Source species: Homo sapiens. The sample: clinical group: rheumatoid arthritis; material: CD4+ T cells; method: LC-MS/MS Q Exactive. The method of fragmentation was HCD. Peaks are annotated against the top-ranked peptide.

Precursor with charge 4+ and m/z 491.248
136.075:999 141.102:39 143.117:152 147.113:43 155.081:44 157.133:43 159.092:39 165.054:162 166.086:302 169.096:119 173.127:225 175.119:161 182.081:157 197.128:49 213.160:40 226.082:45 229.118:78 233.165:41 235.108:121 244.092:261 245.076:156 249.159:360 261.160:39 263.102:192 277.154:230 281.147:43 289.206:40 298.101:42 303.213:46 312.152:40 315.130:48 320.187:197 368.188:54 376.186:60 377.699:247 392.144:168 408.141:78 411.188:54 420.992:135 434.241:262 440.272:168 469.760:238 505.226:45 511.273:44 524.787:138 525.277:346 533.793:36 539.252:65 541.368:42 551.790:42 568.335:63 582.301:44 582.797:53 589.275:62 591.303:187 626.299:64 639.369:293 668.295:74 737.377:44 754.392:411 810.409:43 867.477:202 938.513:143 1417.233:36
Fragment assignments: 147.113: y1 +K; 303.213: y2 +R; 440.272: y3 +H; 568.335: y4 +Q; 639.369: y5 +A; 320.187: y5^2+; 754.392: y6 +D; 377.699: y6^2+; 867.477: y7 +L; 434.241: y7^2+; 938.513: y8 +A; 469.760: y8^2+; 533.793: y9^2+ +Q; 591.303: y10^2+ +D; 277.154: b2 +YL; 539.252: b4 +FD; 668.295: b5 +E; 737.377: y6-NH3; 524.787: y9-H2O^2+; 525.277: y9-NH3^2+; 582.301: y10-H2O^2+; 582.797: y10-NH3^2+; 249.159: a2; 229.118: ID internal; 233.165: LF-CO internal; 235.108: FD-CO internal; 244.092: DQ internal; 245.076: DE internal; 261.160: LF internal; 263.102: FD internal; 315.130: DQA internal; 376.186: LFD internal; 392.144: FDE internal; 505.226: LFDE internal; 136.075: imm Y
Assignment: YLFDEIDQALDAQHRK
Chance of being right: 0.99
Modified residues: none
Explained intensity: 72%
Cleavages seen: 13 of 15
Order taken from the database: Y1-L2, F3-D4